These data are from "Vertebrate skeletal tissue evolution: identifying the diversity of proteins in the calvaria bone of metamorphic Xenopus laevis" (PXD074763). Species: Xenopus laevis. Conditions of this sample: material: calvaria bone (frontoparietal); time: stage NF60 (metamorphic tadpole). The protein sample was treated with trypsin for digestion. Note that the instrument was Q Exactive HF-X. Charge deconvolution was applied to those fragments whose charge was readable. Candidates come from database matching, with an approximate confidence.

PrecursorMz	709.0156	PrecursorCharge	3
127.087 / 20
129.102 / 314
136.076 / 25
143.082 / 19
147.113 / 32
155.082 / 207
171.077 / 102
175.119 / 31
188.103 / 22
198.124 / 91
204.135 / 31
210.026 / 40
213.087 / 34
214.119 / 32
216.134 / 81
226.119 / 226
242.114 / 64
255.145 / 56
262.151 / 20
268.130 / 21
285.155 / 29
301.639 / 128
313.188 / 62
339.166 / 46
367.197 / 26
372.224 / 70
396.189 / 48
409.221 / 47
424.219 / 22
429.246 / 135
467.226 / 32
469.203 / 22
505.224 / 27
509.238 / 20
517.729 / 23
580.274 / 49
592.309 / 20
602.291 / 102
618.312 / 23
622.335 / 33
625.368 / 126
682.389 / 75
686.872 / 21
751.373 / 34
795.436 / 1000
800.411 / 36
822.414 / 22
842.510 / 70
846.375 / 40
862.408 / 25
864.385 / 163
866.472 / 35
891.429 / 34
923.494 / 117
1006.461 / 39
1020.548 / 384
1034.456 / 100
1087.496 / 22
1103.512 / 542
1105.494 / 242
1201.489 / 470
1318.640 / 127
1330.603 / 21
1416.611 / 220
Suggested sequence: GEGGPAGPP[Oxidation]GAP[Oxidation]GAPGAP[Oxidation]GPVGPAGK
Match confidence: 70%
Observed mass: 2124.025 Da
Interpreted peaks: y1+ = 147.113, y2+ = 204.135, y4+ = 372.224, y5+ = 429.246, y7+ = 625.368, y7++ = 313.188, y8+ = 682.389, y9+ = 795.436, y10+ = 866.472, y11+ = 923.494, y12+ = 1020.548, y19++ = 800.411, b6+ = 469.203, b11+ = 864.385, b13+ = 1034.456, b14+ = 1105.494, b17+ = 1330.603, y1-H2O+ = 129.102, b11-H2O+ = 846.375, a13+ = 1006.461, internal GP-CO = 127.087, internal P[Oxidation]G-CO = 143.082, internal GP = 155.082, internal P[Oxidation]G = 171.077, internal GPA = 226.119, internal P[Oxidation]GA = 242.114, internal GPP[Oxidation] = 268.130, internal AGPP[Oxidation] = 339.166, internal P[Oxidation]GPV = 367.197, internal P[Oxidation]GAPG = 396.189, internal P[Oxidation]GPVG = 424.219, internal P[Oxidation]GAPGA = 467.226, internal PP[Oxidation]GAP[Oxidation]G = 509.238